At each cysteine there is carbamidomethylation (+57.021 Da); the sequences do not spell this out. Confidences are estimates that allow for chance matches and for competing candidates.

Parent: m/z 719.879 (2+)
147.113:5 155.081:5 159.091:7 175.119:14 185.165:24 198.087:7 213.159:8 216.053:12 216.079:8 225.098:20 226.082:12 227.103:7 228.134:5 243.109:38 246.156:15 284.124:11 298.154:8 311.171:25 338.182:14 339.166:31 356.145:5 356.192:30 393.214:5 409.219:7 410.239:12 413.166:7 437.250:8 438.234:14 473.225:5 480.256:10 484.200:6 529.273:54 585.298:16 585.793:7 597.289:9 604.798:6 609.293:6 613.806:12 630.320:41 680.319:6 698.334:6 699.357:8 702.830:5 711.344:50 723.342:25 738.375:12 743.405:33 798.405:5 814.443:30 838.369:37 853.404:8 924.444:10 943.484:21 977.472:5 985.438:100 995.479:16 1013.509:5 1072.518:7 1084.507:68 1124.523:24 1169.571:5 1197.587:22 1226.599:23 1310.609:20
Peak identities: 175.12 is y(1), 246.16 is y(2), 529.27 is y(5), 630.32 is y(6), 743.41 is y(7), 814.44 is y(8), 943.48 is y(9), 1072.52 is y(10), 1169.57 is y(11), 585.30 is y(11)^2, 1226.60 is y(12), 613.81 is y(12)^2, 213.16 is b(2), 604.80 is y(12)-18^2, 185.17 is a(2), 284.12 is int(GPE), 356.15 is int(PEE), 413.17 is int(GPEE)
ID: LVGPEEALTPGEAR
P(correct): 99%
Monoisotopic mass: 1437.7464 Da
Intensity explained: 30%
Backbone bonds with an ion: 10 of 13
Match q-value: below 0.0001
From protein: procollagen-lysine 5-dioxygenase (PLOD3, F1MET0)
Protein positions: 372-385
Protein's organism: Bos taurus
Observed mass: 1437.743 Da
Order not shown by the fragments: L1-V2, P10-E12
Looks chimeric with: QNIVFDNEAYAR (2+), giving 243.11 is b(2), 356.19 is b(3), 409.22 is y(3), 480.26 is y(4), 723.34 is y(6), 838.37 is y(7), 985.44 is y(8), 1084.51 is y(9), 1197.59 is y(10)

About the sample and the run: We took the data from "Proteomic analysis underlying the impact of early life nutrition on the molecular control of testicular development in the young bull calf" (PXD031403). Species sampled: Bos taurus. Recorded for this sample: material: testes parenchyma. The digestion used trypsin. The fragmentation method was HCD, and the measurements were made on Q Exactive.